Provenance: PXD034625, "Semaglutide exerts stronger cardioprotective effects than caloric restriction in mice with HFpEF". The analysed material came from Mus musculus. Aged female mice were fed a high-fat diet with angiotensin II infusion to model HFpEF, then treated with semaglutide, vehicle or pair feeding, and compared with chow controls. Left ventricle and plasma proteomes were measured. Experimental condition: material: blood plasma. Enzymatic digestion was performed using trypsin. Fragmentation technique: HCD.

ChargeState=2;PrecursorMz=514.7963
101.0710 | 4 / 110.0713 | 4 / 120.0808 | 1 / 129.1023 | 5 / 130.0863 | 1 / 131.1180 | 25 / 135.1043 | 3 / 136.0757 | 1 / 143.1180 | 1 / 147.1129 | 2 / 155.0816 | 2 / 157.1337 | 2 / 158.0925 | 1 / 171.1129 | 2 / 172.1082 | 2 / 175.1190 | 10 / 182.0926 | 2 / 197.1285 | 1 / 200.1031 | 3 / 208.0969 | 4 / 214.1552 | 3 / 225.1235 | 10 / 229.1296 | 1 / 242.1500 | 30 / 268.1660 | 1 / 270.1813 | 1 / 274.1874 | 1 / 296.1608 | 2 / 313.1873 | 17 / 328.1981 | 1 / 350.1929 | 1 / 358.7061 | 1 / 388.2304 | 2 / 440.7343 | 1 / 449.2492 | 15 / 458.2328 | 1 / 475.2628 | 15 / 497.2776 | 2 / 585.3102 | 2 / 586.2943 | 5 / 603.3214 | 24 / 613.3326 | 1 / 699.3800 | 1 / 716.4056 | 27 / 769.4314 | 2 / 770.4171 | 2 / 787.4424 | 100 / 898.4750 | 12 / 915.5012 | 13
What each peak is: 175.1190 [y1]; 274.1874 [y2]; 388.2304 [y3]; 475.2628 [y4]; 603.3214 [y5]; 716.4056 [y6]; 358.7061 [y6 2+]; 787.4424 [y7]; 915.5012 [y8]; 242.1500 [b2]; 313.1873 [b3]; 158.0925 [y1-NH3]; 458.2328 [y4-NH3]; 229.1296 [y4-H2O 2+]; 585.3102 [y5-H2O]; 586.2943 [y5-NH3]; 699.3800 [y6-NH3]; 350.1929 [y6-NH3 2+]; 769.4314 [y7-H2O]; 770.4171 [y7-NH3]; 898.4750 [y8-NH3]; 449.2492 [y8-H2O 2+]; 225.1235 [b2-NH3]; 296.1608 [b3-NH3]; 214.1552 [a2]; 172.1082 [QA-CO internal]; 200.1031 [QA internal]; 101.0710 [Q immonium]
Leading candidate: IQALQSNVR
Reliability: 99%
Modified residues: none | Molecular formula: C43H77N15O14 | Precursor error: +0.6 ppm | Share of listed intensity explained: 83% | Cleavages seen: 8 of 8 | Taxon: Mus musculus | Precursor neutral mass: 1027.578 Da | Termini: one end was not made by the enzyme | Order taken from the database: none